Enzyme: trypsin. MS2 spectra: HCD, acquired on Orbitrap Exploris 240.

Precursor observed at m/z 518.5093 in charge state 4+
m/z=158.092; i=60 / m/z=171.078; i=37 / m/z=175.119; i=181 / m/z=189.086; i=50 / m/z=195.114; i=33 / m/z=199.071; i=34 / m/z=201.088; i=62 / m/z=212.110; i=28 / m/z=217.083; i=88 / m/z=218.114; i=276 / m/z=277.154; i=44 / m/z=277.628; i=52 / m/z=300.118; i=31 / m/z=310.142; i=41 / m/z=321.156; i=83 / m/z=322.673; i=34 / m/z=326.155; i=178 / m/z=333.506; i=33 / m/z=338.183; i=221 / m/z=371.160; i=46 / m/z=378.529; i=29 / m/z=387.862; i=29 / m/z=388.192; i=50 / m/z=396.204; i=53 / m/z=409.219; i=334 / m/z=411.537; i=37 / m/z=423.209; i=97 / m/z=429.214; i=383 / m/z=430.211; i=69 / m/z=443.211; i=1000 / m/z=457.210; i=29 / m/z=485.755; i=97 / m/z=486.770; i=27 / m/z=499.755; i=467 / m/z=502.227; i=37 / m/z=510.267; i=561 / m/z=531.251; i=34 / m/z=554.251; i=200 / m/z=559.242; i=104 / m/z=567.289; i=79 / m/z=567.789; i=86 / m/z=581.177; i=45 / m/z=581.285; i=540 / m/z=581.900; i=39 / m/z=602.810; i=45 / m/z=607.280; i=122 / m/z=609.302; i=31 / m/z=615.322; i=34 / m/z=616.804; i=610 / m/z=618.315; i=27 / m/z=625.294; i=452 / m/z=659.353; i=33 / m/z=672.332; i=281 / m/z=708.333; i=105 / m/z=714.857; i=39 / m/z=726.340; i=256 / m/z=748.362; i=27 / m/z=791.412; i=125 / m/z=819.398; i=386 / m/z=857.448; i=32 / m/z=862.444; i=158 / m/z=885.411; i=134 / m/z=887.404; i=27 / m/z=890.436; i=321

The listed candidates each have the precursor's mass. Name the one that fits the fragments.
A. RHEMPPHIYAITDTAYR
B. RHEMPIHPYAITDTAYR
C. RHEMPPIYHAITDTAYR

Pick A, RHEMPPHIYAITDTAYR.

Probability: 99%
Peaks accounted for: 158.092 (y1-NH3), 175.119 (y1), 189.086 (int TD-CO), 195.114 (int PP), 199.071 (int TD-H2O), 212.110 (b3++), 217.083 (int TD), 277.154 (int IY), 277.628 (b4++), 321.156 (y2-NH3), 326.155 (b5++), 333.506 (b8+++), 338.183 (y2), 387.862 (b9+++), 409.219 (y3), 411.537 (b10+++), 423.209 (b3), 443.211 (b7++), 499.755 (b8++), 510.267 (y4), 554.251 (b4), 581.285 (b9++), 607.280 (y5-H2O), 616.804 (b10++), 625.294 (y5), 708.333 (y6-H2O), 714.857 (b12-H2O++), 726.340 (y6), 748.362 (b6), 885.411 (b7)